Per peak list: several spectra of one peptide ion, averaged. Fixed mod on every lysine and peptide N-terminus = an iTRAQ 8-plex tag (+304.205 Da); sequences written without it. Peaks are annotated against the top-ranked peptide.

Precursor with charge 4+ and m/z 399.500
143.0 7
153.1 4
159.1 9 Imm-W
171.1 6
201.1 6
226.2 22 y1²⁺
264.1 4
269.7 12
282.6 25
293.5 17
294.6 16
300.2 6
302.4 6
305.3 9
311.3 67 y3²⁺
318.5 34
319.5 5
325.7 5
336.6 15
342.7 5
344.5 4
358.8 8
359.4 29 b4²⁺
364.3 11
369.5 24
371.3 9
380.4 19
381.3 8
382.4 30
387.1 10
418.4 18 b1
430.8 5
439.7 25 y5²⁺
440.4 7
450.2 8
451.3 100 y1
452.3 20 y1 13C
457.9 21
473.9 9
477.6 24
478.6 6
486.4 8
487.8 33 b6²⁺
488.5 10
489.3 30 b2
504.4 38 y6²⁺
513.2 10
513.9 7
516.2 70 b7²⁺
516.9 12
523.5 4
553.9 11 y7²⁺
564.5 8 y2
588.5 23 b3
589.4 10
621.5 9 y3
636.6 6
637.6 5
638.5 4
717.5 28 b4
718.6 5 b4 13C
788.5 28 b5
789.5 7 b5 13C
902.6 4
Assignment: LAVEAWGLK
How sure: almost certain, 99%
PTMs: only the fixed ones | Elemental formula: C61[13C]14H123N17[15N]2O18 | Theoretical neutral mass: 1593.9704 Da | Share of listed intensity explained: 55% | Source protein: Serine--glyoxylate aminotransferase (AGT1, Q56YA5) | Protein positions: 287-295

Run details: The sample originates from Arabidopsis thaliana. For these spectra the fragmentation method was CID. Fragment m/z values are accurate only to about 0.5.